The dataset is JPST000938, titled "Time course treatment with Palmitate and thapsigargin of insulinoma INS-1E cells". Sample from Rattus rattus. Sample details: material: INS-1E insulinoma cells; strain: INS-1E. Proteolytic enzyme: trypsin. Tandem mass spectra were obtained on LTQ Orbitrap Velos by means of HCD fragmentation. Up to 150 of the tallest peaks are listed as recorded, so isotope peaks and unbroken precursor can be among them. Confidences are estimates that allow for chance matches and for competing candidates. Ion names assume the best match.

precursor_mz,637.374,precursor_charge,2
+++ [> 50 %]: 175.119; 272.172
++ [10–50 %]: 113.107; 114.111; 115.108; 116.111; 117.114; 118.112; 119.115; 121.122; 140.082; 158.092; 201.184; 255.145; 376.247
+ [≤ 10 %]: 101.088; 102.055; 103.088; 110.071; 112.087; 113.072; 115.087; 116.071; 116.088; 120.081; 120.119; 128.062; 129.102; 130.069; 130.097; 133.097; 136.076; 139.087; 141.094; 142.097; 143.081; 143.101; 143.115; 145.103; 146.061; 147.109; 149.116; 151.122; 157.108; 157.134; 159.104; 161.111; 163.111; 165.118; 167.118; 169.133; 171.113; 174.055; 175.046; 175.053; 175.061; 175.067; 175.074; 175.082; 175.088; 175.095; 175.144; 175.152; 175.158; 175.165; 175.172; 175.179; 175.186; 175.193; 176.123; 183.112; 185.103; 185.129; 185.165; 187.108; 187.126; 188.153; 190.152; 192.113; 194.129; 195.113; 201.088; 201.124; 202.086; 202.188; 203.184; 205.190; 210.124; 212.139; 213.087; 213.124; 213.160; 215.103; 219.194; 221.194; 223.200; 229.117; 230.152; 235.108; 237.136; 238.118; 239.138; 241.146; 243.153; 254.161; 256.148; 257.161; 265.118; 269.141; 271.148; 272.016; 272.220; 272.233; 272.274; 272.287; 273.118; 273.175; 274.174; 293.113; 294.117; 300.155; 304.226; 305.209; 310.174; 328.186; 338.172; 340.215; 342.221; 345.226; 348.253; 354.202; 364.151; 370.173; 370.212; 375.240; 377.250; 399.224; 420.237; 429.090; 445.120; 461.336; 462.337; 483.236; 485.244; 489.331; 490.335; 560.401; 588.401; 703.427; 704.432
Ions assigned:
175.119 → y1 +R
272.172 → y2 +P
376.247 → b1 +(itraq8)-A
489.331 → b2 +L
588.401 → b3 +V
703.427 → b4 +D
157.108 → y1-H2O
158.092 → y1-NH3
254.161 → y2-H2O
255.145 → y2-NH3
370.173 → y3-NH3
348.253 → a1
461.336 → a2
560.401 → a3
157.134 → int. LA-CO
185.129 → int. LA
185.165 → int. LV-CO
187.108 → int. VD-CO
201.124 → int. DL-CO
213.087 → int. DP
213.160 → int. LV
215.103 → int. VD
229.117 → int. DL
300.155 → int. DLA
328.186 → int. LVD
399.224 → int. VDLA
112.087 → imm R-NH3
305.209 → whole tag
113.107 → reporter ion
114.111 → reporter ion
115.108 → reporter ion
116.111 → reporter ion
117.114 → reporter ion
118.112 → reporter ion
119.115 → reporter ion
120.119 → reporter ion
121.122 → reporter ion
256.148 → y2-NH3 isotope
377.250 → b1 isotope
462.337 → a2 isotope
490.335 → b2 isotope
704.432 → b4 isotope
Leading candidate: (itraq8)-ALVDLADPR (confidence 99%)
Mods: an iTRAQ 8-plex tag on the N-terminus
Molecular formula: C49[13C]7H96N15[15N]O17
Theoretical neutral mass: 1272.7345 Da
Bonds covered: 6 of 8
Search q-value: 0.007
Neutral mass: 1272.733 Da